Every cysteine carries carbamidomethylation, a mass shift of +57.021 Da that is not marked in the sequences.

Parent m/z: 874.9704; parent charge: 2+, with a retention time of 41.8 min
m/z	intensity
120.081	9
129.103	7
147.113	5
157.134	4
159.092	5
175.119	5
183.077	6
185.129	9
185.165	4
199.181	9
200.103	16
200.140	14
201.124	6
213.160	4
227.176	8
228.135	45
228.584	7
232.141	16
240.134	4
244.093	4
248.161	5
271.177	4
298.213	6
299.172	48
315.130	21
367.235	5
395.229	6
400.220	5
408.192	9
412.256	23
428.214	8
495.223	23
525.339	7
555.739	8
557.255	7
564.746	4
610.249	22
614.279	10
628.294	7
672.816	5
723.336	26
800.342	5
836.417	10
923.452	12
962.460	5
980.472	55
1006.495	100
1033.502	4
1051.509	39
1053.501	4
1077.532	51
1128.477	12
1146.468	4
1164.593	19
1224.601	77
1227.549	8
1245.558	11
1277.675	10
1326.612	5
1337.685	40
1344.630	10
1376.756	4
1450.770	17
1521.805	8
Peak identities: 175.119 y_1, 232.141 y_2, 723.336 y_6, 1006.495 y_9, 1077.532 y_10, 1224.601 y_11, 1337.685 y_12, 1450.770 y_13, 1521.805 y_14, 228.135 b_2, 299.172 b_3, 412.256 b_4, 525.339 b_5, 395.229 b_4-NH3, 200.140 a_2, 271.177 a_3, 157.134 int LA-CO, 185.129 int LA, 199.181 int LL-CO, 227.176 int LL, 298.213 int LAL, 120.081 F immonium
Interpretation: NLALLFAPSVFQTDGR
Match confidence: confident, 99%
Other candidates: none
Modifications: none; Theoretical neutral mass: 1747.9257 Da; Bond coverage: 9 of 15; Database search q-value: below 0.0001; Taxon: Homo sapiens; Measured neutral mass: 1747.926 Da; Residues whose order the peaks leave open: N1-L2, P8-V10, F11-D14
Probably co-isolated: AQDIEAGDGTTSVVIIAGSLLDSCTK (3+, m/z 874.44): 147.113 y_1, 200.103 b_2, 248.161 y_2, 315.130 b_3, 408.192 y_3, 428.214 b_4, 495.223 y_4, 557.255 b_5, 610.249 y_5, 628.294 b_6, 800.342 b_8, 836.417 y_7, 923.452 y_8, 980.472 y_9, 1051.509 y_10, 1164.593 y_11, 1245.558 b_13, 1277.675 y_12, 1344.630 b_14

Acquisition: Sampled organism(s): Homo sapiens. The sample: material: stress granule immunoprecipitate; genotype: FUS P525L; treatment: anti-GFP pull-down (GFP-G3BP1); stress: sodium arsenite 0.5 mM. Protein cleavage by trypsin. The measurements used Orbitrap Exploris 480 as the mass spectrometer and HCD for fragmentation.